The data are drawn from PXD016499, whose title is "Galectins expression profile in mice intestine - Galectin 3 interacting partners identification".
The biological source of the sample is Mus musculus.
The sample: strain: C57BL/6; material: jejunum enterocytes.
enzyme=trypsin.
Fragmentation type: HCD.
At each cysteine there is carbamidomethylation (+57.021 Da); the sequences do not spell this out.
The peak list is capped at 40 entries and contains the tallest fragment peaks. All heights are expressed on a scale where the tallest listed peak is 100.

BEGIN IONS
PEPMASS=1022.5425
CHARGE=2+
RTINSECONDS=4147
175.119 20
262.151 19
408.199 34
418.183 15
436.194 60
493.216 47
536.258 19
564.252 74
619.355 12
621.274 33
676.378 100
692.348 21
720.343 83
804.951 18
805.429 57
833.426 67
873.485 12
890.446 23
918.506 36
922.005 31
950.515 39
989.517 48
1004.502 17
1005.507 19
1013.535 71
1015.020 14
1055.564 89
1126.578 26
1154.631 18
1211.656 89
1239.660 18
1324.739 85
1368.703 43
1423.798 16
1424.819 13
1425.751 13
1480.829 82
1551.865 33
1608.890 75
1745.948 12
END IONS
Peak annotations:
m/z 175.119: y1
m/z 262.151: y2
m/z 408.199: a5
m/z 418.183: b5-H2O
m/z 436.194: b5
m/z 493.216: b6
m/z 536.258: a7
m/z 564.252: b7
m/z 619.355: y5
m/z 621.274: b8
m/z 676.378: y6
m/z 692.348: a9
m/z 720.343: b9
m/z 804.951: y16++
m/z 805.429: a10
m/z 833.426: b10
m/z 890.446: b11
m/z 918.506: y8
m/z 922.005: y18++
m/z 950.515: y19++
m/z 989.517: b12
m/z 1013.535: precursor-H2O++
m/z 1055.564: y9
m/z 1126.578: b13
m/z 1154.631: y10
m/z 1211.656: y11
m/z 1239.660: b14
m/z 1324.739: y12
m/z 1368.703: b15
m/z 1423.798: y13
m/z 1480.829: y14
m/z 1551.865: y15
m/z 1608.890: y16
m/z 1745.948: y17
First choice: SGGPHGAGVLGVHLEGPFISR, very strong, 99%
Calculated mass: 2043.0650 Da
Mass error: +2.7 ppm
Matched intensity: 94%
Backbone bonds with an ion: 17 of 20
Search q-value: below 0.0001
From protein: N-acetylglucosamine-6-phosphate deacetylase (Amdhd2, Q8JZV7)
Protein positions: 129-149
Taxon: Mus musculus
Order not fixed by the main ion series: S1-G2, P17-I19